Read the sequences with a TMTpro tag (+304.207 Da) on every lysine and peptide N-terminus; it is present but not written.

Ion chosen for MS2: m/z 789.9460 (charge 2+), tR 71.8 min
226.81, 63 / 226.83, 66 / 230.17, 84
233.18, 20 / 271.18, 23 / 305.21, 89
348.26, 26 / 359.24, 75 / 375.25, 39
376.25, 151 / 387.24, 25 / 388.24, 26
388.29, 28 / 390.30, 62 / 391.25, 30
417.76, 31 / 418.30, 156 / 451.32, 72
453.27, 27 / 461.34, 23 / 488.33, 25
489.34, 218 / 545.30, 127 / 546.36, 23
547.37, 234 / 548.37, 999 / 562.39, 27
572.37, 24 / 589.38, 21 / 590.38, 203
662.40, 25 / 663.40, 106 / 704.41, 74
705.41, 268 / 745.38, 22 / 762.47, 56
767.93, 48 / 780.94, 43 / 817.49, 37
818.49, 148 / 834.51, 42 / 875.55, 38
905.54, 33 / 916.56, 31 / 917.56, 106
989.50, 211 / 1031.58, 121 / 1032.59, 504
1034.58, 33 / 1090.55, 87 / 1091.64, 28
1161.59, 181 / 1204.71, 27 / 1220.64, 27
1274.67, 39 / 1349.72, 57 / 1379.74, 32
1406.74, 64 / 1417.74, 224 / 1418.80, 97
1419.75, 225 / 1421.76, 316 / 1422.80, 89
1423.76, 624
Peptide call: LATPFAEDAALR (confidence 65%); LATPFAEGEALR (confidence 20%)
More than one peptide fits the precursor and some of the fragments.
Precursor neutral mass: 1577.877 Da
Fragment annotation (top candidate): 359.24 (y3), 545.30 (y5), 745.38 (y7), 989.50 (y9), 1090.55 (y10), 1161.59 (y11), 418.30 (b1), 489.34 (b2), 590.38 (b3), 834.51 (b5), 905.54 (b6), 1034.58 (b7), 1220.64 (b9), 271.18 (y2-NH3), 572.37 (b3-H2O), 390.30 (a1), 461.34 (a2), 562.39 (a3), 780.94 (parent-H2O(2+)), 305.21 (cleaved tag)

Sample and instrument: The digestion used trypsin. Instrument | Orbitrap Fusion Lumos.